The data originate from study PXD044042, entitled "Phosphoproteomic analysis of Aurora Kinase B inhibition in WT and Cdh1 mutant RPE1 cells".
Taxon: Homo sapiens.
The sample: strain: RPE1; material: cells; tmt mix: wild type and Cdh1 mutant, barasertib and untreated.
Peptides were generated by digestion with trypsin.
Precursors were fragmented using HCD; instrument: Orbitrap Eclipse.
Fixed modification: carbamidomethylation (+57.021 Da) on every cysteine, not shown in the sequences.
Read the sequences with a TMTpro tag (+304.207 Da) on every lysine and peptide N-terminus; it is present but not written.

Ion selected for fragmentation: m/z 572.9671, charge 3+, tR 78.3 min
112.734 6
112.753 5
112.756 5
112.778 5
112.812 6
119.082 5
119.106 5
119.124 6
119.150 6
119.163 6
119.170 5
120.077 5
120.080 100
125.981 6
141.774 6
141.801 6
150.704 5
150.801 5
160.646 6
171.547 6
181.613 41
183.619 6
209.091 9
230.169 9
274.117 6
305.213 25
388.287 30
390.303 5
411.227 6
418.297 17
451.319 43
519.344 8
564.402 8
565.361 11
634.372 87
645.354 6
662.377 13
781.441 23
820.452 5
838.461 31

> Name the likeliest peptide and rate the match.
LTDFGFS[+79.9663]NK, probability 99%

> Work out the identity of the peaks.
451.319: y1, 565.361: y2, 418.297: b1, 519.344: b2, 634.372: b3, 781.441: b4, 838.461: b5, 820.452: b5-H2O, 390.303: a1, 120.080: immonium F, 305.213: intact tag

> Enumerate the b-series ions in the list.
b1, b2, b3, b4 and b5.